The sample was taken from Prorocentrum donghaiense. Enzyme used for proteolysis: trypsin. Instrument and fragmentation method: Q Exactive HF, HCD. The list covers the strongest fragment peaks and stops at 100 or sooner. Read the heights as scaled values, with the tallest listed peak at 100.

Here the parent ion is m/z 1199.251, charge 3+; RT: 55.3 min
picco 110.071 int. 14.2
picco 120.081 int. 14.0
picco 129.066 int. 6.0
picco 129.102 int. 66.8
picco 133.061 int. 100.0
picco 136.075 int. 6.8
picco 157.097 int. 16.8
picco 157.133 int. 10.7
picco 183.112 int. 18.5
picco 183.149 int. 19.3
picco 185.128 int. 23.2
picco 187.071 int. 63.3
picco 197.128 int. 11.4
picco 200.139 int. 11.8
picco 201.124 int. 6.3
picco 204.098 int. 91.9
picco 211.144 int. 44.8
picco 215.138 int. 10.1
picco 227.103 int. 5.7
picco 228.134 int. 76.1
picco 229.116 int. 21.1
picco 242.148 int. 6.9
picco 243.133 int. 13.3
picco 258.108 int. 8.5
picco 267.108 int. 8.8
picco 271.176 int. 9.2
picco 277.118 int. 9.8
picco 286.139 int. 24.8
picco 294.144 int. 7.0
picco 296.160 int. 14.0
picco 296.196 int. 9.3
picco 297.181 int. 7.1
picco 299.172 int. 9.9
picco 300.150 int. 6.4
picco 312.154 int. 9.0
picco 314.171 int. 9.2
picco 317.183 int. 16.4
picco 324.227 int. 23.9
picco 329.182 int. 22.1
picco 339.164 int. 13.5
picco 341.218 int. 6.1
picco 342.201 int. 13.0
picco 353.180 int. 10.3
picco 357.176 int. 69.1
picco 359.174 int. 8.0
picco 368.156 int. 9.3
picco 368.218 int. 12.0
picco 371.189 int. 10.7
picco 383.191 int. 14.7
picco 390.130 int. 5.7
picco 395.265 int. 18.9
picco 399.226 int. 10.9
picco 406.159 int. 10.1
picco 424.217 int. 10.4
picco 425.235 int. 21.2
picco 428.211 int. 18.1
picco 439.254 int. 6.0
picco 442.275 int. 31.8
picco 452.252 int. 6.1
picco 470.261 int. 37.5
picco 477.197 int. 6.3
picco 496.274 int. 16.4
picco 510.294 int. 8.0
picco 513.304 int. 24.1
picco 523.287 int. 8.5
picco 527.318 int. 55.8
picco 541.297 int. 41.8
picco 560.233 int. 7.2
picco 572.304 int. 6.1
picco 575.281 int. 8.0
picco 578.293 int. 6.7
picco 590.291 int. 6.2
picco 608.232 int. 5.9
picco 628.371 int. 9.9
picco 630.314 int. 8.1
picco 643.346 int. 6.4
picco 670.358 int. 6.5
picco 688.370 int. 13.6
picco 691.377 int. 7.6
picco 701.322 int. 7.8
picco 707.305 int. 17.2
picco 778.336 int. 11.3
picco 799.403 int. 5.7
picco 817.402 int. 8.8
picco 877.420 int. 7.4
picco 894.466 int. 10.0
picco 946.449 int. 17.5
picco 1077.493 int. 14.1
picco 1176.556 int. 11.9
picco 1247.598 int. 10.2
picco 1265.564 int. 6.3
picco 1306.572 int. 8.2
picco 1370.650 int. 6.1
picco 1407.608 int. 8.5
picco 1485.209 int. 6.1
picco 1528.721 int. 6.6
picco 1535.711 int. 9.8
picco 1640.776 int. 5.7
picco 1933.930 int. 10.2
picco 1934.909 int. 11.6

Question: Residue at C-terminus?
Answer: Asparagine, written N.

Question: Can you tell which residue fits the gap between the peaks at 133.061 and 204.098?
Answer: The interval measures 71.037 and matches alanine (A), residue mass 71.037.

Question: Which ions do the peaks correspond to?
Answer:
  133.061 y1
  204.098 y2
  317.183 y3
  527.318 y5
  628.371 y6
  894.466 y8
  1933.930 y17
  129.066 b2
  228.134 b3
  357.176 b4
  470.261 b5
  541.297 b6
  688.370 b7
  817.402 b8
  946.449 b9
  1077.493 b10
  1176.556 b11
  1247.598 b12
  187.071 y2-NH3
  299.172 y3-H2O
  510.294 y5-NH3
  339.164 b4-H2O
  452.252 b5-H2O
  523.287 b6-H2O
  670.358 b7-H2O
  799.403 b8-H2O
  200.139 a3
  329.182 a4
  513.304 a6
  129.102 int(GV-CO)
  157.097 int(GV)
  157.133 int(LA-CO)
  183.112 int(SL-H2O)
  183.149 int(PL-CO)
  185.128 int(LA)
  201.124 int(SL)
  211.144 int(PL)
  215.138 int(EL-CO)
  227.103 int(PE)
  229.116 int(VE)
  243.133 int(EL)
  267.108 int(HE)
  277.118 int(FE)
  286.139 int(GVE)
  296.160 int(ELA-H2O)
  314.171 int(ELA)
  324.227 int(PLI)
  342.201 int(VEL)
  359.174 int(AVGM)
  368.156 int(HET)
  390.130 int(EEM)
  395.265 int(PLIA)
  399.226 int(GVEL)
  406.159 int(FEE)
  477.197 int(AFEE)
  110.071 imm. H
  120.081 imm. F
  136.075 imm. Y

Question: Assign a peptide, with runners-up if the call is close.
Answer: AGVELAFEEMVAVGMKPESAYYESLHETPLIAN, 99%

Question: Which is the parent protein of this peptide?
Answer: Acetohydroxy-acid reductoisomerase (PCOR1329_LOCUS66283, A0ABN9WGG9, Prorocentrum cordatum), residues 217 to 249.

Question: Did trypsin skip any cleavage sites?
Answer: There are none.